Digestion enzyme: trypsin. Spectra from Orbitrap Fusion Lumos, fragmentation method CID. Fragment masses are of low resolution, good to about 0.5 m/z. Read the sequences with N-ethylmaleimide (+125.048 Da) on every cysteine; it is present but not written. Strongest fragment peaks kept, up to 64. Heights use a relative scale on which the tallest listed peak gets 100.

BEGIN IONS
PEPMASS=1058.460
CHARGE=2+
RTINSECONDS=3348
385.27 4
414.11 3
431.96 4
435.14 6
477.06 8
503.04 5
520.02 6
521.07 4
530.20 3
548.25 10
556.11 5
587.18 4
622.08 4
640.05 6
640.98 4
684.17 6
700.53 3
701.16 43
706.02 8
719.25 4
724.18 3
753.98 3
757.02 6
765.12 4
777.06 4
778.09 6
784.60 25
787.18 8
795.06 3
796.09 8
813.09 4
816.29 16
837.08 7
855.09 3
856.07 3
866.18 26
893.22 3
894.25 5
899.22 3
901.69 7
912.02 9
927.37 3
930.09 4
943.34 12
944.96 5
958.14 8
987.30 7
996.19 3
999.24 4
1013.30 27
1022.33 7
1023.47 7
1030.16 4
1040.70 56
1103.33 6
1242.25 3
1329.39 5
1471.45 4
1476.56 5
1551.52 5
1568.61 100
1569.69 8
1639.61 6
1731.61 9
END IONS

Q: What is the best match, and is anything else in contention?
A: {"AEIAYPNDNDPEFYTDNK": "firm, 99%"}

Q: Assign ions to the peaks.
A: 1568.61 [y13], 1013.30 [y8], 866.18 [y14^2], 784.60 [y13^2], 548.25 [b5], 1731.61 [y14], 477.06 [y4], 958.14 [y16^2], 787.18 [y6], 1569.69 [y13 isotope], 640.05 [y5], 1639.61 [b14], 1103.33 [b10], 1476.56 [b13], 1329.39 [b12], 1551.52 [y13-17], 1471.45 [y12], 530.20 [b5-18], 899.22 [y7-17], 996.19 [y8-17]

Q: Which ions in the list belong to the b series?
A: b5, b10, b12, b13 and b14.

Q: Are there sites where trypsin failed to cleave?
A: None present.

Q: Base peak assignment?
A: The signal at m/z 1568.61 is annotated y13: the last 13 residues (PNDNDPEFYTDNK), charge 1+.